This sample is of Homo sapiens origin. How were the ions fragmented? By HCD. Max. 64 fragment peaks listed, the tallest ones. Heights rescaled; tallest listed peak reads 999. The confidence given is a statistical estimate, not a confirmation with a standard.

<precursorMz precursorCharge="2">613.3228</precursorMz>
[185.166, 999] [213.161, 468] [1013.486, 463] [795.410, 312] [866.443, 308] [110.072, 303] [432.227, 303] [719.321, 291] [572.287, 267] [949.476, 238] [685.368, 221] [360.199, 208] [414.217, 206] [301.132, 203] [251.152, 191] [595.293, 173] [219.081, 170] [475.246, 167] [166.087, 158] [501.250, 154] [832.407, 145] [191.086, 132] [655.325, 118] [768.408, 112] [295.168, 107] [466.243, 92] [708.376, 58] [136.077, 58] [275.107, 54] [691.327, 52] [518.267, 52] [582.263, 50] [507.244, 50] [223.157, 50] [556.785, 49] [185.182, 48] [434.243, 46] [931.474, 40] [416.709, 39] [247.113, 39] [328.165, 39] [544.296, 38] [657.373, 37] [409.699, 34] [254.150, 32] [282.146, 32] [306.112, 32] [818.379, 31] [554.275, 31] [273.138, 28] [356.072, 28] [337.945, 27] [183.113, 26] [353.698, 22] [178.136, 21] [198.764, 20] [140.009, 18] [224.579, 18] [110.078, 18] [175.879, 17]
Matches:
#1 LVM[Oxidation]ASLYHIY - 99%
Modified residues: oxidation on M3
Formula: C58H88N12O15S
Theoretical neutral mass: 1224.6213 Da
Precursor mass error: +8.0 ppm
Matched intensity: 70%
Source protein: Heme oxygenase 1 (HMOX1, P09601)
Residues: 49-58
Taxon: Homo sapiens
Observed mass: 1224.631 Da
Residues the ladder does not order: I9-Y10
Explained peaks:
| m/z | ion |
|---|---|
| 110.072 | Imm-H |
| 136.077 | Imm-Y |
| 185.166 | a2 |
| 191.086 | int. M[Oxidation]A-CO |
| 213.161 | b2 |
| 219.081 | int. M[Oxidation]A |
| 223.157 | int. HI-CO |
| 247.113 | int. VM[Oxidation] |
| 251.152 | int. HI |
| 273.138 | int. YH-CO |
| 295.168 | y2 |
| 301.132 | int. YH |
| 306.112 | int. M[Oxidation]AS |
| 360.199 | b3 |
| 414.217 | y3-H2O |
| 432.227 | y3 |
| 466.243 | b8(2+) |
| 475.246 | y8-CH4SO(2+) |
| 501.250 | int. SLYH |
| 507.244 | y8(2+) |
| 518.267 | b5 |
| 556.785 | y9(2+) |
| 595.293 | y4 |
| 708.376 | y5 |
| 795.410 | y6 |
| 866.443 | y7 |
| 931.474 | b8 |
| 1013.486 | y8 |